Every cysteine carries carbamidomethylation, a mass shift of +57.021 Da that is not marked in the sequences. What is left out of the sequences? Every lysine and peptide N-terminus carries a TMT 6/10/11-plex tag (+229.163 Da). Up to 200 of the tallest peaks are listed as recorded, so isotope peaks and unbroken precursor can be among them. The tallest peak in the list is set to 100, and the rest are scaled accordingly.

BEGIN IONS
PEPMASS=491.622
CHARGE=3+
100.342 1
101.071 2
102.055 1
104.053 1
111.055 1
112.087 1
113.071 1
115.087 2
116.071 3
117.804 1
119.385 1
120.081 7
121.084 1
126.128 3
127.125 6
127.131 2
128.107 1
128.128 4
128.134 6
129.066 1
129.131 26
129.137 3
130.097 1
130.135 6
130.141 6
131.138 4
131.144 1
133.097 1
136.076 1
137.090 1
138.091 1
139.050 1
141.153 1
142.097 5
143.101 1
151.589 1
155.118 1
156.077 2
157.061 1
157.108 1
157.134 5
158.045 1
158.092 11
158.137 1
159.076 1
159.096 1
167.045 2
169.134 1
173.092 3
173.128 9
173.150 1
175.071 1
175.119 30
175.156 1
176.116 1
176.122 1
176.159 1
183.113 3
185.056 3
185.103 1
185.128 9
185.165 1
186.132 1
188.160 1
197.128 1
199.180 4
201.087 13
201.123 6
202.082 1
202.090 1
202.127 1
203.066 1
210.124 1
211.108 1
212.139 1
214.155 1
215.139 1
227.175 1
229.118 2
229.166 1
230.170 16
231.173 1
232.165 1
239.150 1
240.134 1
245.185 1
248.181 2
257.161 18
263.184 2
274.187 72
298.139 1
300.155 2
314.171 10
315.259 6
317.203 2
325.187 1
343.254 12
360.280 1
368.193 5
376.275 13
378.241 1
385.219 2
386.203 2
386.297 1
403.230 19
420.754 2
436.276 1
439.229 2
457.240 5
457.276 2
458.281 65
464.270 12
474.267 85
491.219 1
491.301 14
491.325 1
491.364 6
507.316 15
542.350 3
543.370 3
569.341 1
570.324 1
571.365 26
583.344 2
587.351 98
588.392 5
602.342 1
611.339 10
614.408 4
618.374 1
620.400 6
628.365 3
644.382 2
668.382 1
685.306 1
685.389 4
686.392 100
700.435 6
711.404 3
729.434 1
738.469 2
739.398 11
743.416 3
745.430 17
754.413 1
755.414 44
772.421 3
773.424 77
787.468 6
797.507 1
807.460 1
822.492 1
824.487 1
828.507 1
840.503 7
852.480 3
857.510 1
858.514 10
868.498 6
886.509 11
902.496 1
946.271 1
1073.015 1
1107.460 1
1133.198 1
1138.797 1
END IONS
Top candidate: LDLDSIIAEVR - very strong, 99%
Molecular formula: C62[13C]4H114N15[15N]O21
Calculated mass: 1471.8449 Da
Share of listed intensity explained: 81%
Specificity: one end was not made by the enzyme
Order not shown by the fragments: none
Peaks accounted for: b4+ = 686.39 | y5+ = 587.35 | y4+ = 474.27 | b5+ = 773.42 | y2+ = 274.19 | b2+ = 458.28 | b5-H2O+ = 755.41 | y1+ = 175.12 | b3+ = 571.37 | tag reporter = 129.13 | y3+ = 403.23 | y2-NH3+ = 257.16 | a5+ = 745.43 | tag ion = 230.17 | int. AE = 201.09 | b1+ = 343.25 | y1-NH3+ = 158.09 | b6+ = 886.51 | a6+ = 858.51 | int. IAE = 314.17 | int. IA = 185.13 | int. SI-CO = 173.13 | y6+ = 700.44 | int. SI = 201.12 | tag reporter = 127.13 | tag reporter = 128.13 | y7+ = 787.47 | b6-H2O+ = 868.50 | tag reporter = 130.14 | tag reporter = 130.14 | a1+ = 315.26 | y4-NH3+ = 457.24 | int. IA-CO = 157.13 | tag reporter = 128.13 | tag reporter = 131.14 | int. II-CO = 199.18 | tag reporter = 129.14 | tag reporter = 126.13 | a3+ = 543.37 | int. DS-H2O = 185.06 | int. AE-CO = 173.09 | int. SI-H2O = 183.11 | int. DL = 229.12 | y3-H2O+ = 385.22 | y3-NH3+ = 386.20 | int. AEV = 300.16 | tag reporter = 127.13 | R-NH3 immonium = 112.09 | y5-NH3+ = 570.32 | b4-H2O+ = 668.38 | E immonium = 102.06 | y1+ M+1 = 176.12 | int. II = 227.18 | int. SI M+1 = 202.13 | tag ion M+1 = 231.17 | int. DS = 203.07 | y8+ = 902.50 | int. DS-CO = 175.07 | y1-H2O+ = 157.11 | y1-NH3+ M+1 = 159.10 | int. AE M+1 = 202.09 | y5-H2O+ = 569.34 | int. IA-CO M+1 = 158.14 | int. IA M+1 = 186.13 | tag reporter = 131.14

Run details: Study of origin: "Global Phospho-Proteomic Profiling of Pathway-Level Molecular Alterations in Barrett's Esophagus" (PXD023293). The analysed material came from Homo sapiens. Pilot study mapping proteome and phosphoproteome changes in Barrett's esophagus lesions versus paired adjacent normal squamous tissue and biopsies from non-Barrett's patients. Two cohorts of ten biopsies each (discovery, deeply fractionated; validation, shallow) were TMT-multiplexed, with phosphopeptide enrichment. Sample details: material: esophageal biopsy; multiplexed: Barrett's esophagus, paired adjacent normal and non-Barrett's control biopsies. The proteins had been digested by trypsin. Measured on Q Exactive HF-X. Note that fragments of known charge are reported as if singly charged.